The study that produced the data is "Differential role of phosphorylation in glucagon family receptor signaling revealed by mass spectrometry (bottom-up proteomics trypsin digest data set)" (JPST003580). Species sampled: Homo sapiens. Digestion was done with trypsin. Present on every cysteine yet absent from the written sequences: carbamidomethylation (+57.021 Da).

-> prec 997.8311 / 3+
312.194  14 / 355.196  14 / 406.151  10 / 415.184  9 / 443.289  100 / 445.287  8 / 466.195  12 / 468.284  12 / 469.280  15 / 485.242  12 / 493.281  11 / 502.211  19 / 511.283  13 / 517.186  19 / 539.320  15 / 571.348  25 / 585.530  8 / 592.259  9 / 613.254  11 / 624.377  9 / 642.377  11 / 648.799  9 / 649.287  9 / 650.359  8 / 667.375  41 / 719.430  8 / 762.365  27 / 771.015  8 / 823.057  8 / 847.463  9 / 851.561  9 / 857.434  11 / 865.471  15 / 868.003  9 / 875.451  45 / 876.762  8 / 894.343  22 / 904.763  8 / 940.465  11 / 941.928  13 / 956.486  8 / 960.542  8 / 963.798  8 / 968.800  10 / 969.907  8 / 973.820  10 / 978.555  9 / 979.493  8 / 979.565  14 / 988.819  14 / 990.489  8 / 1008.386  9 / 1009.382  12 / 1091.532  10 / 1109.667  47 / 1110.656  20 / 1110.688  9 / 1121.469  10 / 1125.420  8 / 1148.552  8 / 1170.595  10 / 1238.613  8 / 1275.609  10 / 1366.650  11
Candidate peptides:
  EEGVSFLINTFEGGGCGQPSGILAQPTLL (prob. 0.90)
Modifications: only the fixed ones; Mass error: +0.6 ppm; Matched intensity: 43%; Cleavages seen: 10 of 28; Taxon: Homo sapiens; Precursor neutral mass: 2990.471 Da; Order not fixed by the main ion series: E1-V4, N9-E12, G13-Q18, P19-L23, P26-L29
Identified fragments:
- y4, 443.289
- y5, 571.348
- y6, 642.377
- y11, 1109.667
- b4, 415.184
- b5, 502.211
- b6, 649.287
- b7, 762.365
- b8, 875.451
- b12, 1366.650
- y6-H2O, 624.377
- b8-H2O, 857.434
- a8, 847.463
- internal-PTL, 312.194
- internal-PSGI, 355.196
- internal-PSGIL, 468.284
- internal-PSGILA, 539.320